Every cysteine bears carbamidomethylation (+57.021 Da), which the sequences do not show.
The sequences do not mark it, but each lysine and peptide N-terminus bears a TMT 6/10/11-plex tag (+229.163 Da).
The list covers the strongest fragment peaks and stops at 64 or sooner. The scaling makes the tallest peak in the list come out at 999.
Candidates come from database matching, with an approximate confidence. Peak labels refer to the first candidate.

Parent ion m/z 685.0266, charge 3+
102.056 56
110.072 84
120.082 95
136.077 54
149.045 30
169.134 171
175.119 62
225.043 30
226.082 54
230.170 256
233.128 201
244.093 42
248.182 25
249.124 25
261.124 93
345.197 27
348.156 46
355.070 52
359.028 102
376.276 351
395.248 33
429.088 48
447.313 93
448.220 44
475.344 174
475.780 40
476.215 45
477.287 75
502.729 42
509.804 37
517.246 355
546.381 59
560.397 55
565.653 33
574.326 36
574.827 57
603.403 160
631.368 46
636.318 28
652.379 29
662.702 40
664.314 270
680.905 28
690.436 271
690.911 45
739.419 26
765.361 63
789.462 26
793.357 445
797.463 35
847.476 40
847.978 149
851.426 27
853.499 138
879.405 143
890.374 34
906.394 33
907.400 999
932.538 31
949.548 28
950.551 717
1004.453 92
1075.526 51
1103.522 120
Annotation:
  102.056 Imm-E
  120.082 Imm-F
  136.077 Imm-Y
  226.082 int EN-H2O
  230.170 tag ion
  233.128 int PY-CO
  244.093 int EN
  261.124 int PY
  345.197 b_1
  348.156 int PYS
  376.276 y_1
  475.344 y_2
  475.780 y_7++
  476.215 int PYSGA
  517.246 b_3
  546.381 y_3
  603.403 y_4
  636.318 a_4
  664.314 b_4
  690.436 y_5
  765.361 a_5
  793.357 b_5
  853.499 y_6
  879.405 a_6
  890.374 b_6-NH3
  907.400 b_6
  932.538 y_7-H2O
  950.551 y_7
  1004.453 b_7
  1075.526 a_8
  1103.522 b_8
Proposed peptide: DGDFENPVPYSGAVK (prob. 0.99)
PTMs: only the fixed ones
Elemental formula: C87[13C]8H143N19[15N]2O29
Precursor mass error: +0.5 ppm
Intensity explained: 77%
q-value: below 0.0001
Protein match: Endoplasmic reticulum resident protein 29 (Erp29, P52555)
Species: Rattus norvegicus
Order taken from the database: G2-D3

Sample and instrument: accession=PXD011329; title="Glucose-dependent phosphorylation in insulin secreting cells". In terms of species, the sample is from Rattus norvegicus. RIPA lysis, TCEP reduction, iodoacetamide alkylation, methanol/chloroform precipitation, trypsin/LysC digestion, TMT10plex labelling and pooling, TiO2 phosphopeptide enrichment; nano RP-LC MS/MS on an LTQ Orbitrap Elite with C18 PepMap columns. Experimental condition: strain: INS-1E; material: cell lysate; medium: Krebs-Ringer bicarbonate HEPES buffer; multiplexed conditions: high glucose 16.7 mM and low glucose 2.5 mM at 5, 30 and 60 min. Enzymatic digestion was performed using trypsin. The peptides were measured on LTQ Orbitrap Elite.